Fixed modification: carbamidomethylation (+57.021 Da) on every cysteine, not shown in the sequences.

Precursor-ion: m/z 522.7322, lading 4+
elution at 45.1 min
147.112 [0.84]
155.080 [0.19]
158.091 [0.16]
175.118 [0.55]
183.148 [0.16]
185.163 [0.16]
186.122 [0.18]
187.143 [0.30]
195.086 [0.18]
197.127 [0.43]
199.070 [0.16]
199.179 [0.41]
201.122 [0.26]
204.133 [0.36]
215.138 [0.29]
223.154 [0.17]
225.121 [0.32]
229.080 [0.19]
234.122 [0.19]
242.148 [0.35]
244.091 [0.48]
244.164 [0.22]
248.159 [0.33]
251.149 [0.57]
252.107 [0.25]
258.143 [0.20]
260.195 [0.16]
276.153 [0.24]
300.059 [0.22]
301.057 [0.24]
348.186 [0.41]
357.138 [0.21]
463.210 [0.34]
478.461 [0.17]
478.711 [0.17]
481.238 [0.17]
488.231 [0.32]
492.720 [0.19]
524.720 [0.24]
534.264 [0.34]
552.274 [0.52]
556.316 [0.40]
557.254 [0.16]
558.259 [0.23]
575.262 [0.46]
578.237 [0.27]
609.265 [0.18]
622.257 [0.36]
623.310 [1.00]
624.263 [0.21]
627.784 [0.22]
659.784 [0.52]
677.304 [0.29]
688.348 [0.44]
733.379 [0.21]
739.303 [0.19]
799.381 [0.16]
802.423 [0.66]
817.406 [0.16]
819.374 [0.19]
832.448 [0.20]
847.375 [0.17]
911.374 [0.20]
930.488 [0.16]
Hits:
1. LHETAAM[Oxidation]AAQHSM[Oxidation]VDDGSGK (almost certain)
Theoretical neutral mass: 2086.9048 Da; Error: -2.4 ppm; Share of listed intensity explained: 38%; Source protein: Scinderin like a (scinla, A0A671V506); Taxon: Sparus aurata; Order taken from the database: L1-H2, E3-T4, A9-Q10, S12-M13, G17-S18
Fragment matches: 147.112 [y1], 204.133 [y2], 348.186 [y4], 463.210 [y5], 578.237 [y6], 677.304 [y7], 911.374 [y9], 524.720 [y10^2], 624.263 [y12^2], 659.784 [y13^2], 251.149 [b2], 481.238 [b4], 552.274 [b5], 623.310 [b6], 186.122 [y2-H2O], 847.375 [y9-CH4SO], 492.720 [y10-CH4SO^2], 627.784 [y13-CH4SO^2], 534.264 [b5-H2O], 223.154 [a2]

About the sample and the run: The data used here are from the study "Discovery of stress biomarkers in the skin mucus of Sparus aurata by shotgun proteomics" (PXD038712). The sample under study is from Sparus aurata. Recorded for this sample: material: skin mucus; treatment: repeated net-handling. Proteins were subjected to digestion with trypsin. Instrument | Q Exactive.